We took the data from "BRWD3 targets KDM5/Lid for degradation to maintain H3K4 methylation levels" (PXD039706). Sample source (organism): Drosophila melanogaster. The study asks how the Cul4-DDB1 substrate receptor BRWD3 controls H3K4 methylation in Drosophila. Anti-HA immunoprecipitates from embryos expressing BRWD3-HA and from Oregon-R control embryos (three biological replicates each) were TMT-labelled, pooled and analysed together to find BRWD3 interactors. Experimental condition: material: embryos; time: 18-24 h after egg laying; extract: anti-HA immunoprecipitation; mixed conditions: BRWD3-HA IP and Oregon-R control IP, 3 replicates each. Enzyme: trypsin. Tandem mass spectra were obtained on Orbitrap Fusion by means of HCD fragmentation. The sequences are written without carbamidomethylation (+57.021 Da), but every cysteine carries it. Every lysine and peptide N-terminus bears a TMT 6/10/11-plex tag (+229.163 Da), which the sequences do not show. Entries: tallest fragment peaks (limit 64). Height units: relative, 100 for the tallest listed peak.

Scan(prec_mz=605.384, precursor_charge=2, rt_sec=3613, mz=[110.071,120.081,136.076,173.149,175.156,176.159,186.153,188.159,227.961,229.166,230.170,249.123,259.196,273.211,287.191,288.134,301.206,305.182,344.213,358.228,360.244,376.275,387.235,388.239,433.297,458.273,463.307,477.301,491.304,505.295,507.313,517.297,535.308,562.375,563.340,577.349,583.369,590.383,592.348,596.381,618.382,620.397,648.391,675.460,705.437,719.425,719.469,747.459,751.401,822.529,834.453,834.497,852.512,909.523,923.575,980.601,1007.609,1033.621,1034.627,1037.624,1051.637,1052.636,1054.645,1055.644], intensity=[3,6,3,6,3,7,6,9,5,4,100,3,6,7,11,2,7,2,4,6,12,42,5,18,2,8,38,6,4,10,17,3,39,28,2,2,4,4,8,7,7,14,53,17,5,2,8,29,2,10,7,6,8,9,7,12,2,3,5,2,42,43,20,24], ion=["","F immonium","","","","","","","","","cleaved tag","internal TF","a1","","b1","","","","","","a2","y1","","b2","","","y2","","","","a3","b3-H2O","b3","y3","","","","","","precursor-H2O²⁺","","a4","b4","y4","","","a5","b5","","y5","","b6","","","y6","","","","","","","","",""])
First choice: GTFLVSK, probability 0.99
Monoisotopic mass: 1208.7535 Da
Matched intensity: 59%
Bond coverage: 6 of 6
Organism: Drosophila melanogaster